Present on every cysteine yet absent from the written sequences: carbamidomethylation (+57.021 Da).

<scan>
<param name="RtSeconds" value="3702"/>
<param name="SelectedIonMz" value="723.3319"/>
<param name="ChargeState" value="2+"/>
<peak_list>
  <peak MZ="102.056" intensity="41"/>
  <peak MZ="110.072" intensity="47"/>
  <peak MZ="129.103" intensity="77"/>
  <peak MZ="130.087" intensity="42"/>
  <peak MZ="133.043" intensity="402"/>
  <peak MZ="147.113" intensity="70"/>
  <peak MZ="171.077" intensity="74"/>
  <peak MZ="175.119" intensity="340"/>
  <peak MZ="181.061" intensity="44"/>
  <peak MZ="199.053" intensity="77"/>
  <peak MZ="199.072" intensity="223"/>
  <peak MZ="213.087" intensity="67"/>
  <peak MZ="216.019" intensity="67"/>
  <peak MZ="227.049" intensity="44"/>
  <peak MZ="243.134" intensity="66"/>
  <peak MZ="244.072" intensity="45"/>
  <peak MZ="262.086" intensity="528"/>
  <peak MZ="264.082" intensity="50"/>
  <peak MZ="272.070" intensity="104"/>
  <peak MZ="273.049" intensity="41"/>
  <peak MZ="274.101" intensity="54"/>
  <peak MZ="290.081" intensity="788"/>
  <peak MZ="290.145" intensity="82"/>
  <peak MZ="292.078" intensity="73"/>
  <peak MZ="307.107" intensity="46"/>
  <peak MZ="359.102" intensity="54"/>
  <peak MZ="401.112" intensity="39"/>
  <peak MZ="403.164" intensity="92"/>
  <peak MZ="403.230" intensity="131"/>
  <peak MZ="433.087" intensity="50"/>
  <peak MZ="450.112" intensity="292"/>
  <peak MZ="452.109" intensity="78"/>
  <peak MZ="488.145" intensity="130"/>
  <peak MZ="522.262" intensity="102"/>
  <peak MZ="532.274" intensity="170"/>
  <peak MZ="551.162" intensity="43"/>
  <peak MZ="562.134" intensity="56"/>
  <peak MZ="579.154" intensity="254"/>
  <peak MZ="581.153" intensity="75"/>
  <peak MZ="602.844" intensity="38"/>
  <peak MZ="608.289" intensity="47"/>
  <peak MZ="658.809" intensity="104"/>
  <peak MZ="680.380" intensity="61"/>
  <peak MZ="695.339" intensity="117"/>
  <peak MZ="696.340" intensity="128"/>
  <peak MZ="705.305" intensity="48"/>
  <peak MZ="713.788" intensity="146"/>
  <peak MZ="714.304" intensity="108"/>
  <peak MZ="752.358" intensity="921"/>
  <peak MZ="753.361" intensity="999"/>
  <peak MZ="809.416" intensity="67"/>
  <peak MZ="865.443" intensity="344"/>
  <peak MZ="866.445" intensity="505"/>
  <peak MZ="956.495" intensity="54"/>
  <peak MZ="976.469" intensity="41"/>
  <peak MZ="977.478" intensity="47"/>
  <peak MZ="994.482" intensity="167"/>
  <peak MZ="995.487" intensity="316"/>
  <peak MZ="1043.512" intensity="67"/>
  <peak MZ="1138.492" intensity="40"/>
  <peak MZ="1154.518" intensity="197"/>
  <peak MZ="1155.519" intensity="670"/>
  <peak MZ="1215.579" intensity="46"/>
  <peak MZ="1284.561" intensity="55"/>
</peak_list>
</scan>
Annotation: y1 +K at 147.11; y5 at 680.38; y6 +E at 809.42; y7 +F at 956.50; y8 +S at 1043.51; y8 2+ at 522.26; y10 +GD at 1215.58; y10 2+ at 608.29; y11 2+ +T at 658.81; y1-H2O at 129.10; y1-NH3 at 130.09; b2-H2O at 213.09; a1 at 102.06
Sequences that fit:
* (ac)-STGDSFETRFEK (0.90)
Modified residues: acetylation on the N-terminus
Molecular formula: C62H92N16O24
Theoretical neutral mass: 1444.6470 Da
Explained intensity: 8%
Bonds covered: 7 of 11
Species: Mus musculus

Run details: The material is from Mus musculus. Conditions of this sample: genotype: wild type; health: healthy. The proteins were cleaved with trypsin. Precursors were fragmented using HCD; instrument: Q Exactive HF-X.